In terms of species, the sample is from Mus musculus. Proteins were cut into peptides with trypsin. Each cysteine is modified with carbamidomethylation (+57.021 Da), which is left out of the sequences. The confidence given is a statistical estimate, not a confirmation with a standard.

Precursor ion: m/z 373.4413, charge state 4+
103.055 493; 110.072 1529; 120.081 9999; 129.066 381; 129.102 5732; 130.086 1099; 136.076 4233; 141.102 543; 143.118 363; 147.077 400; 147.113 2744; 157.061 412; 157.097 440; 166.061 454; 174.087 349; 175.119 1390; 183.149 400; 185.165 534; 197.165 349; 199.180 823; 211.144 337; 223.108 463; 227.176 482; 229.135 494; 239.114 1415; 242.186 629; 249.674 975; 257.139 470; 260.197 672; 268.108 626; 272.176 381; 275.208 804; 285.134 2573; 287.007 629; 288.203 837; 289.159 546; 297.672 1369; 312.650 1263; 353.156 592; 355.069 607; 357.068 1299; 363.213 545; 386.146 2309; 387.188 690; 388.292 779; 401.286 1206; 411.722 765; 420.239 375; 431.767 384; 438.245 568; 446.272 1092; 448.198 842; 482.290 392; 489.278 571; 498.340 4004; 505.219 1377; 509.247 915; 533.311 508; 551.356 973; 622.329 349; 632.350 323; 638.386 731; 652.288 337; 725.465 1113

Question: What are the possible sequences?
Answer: FHYGFNSSYLKK, probability 0.99

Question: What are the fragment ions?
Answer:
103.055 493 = none; 110.072 1529 = immonium H; 120.081 9999 = immonium F; 129.066 381 = none; 129.102 5732 = y1-H2O+; 130.086 1099 = y1-NH3+; 136.076 4233 = immonium Y; 141.102 543 = none; 143.118 363 = none; 147.077 400 = none; 147.113 2744 = y1+; 157.061 412 = none; 157.097 440 = none; 166.061 454 = none; 174.087 349 = none; 175.119 1390 = none; 183.149 400 = none; 185.165 534 = none; 197.165 349 = none; 199.180 823 = none; 211.144 337 = none; 223.108 463 = none; 227.176 482 = none; 229.135 494 = none; 239.114 1415 = none; 242.186 629 = int. LK; 249.674 975 = none; 257.139 470 = a2+; 260.197 672 = none; 268.108 626 = none; 272.176 381 = none; 275.208 804 = y2+; 285.134 2573 = b2+; 287.007 629 = none; 288.203 837 = none; 289.159 546 = none; 297.672 1369 = none; 312.650 1263 = none; 353.156 592 = none; 355.069 607 = none; 357.068 1299 = none; 363.213 545 = y6++; 386.146 2309 = none; 387.188 690 = none; 388.292 779 = y3+; 401.286 1206 = none; 411.722 765 = y7-NH3++; 420.239 375 = y7++; 431.767 384 = none; 438.245 568 = none; 446.272 1092 = none; 448.198 842 = b3+; 482.290 392 = none; 489.278 571 = none; 498.340 4004 = none; 505.219 1377 = b4+; 509.247 915 = none; 533.311 508 = none; 551.356 973 = y4+; 622.329 349 = none; 632.350 323 = none; 638.386 731 = y5+; 652.288 337 = b5+; 725.465 1113 = none
Probable co-eluting peptide: GVTHNIPLLR, 3+, precursor 373.89. Ions: b2+ 157.097, y1+ 175.119, y2+ 288.203, y3+ 401.286, y4+ 498.340, b5+ 509.247, b6+ 622.329, y6+ 725.465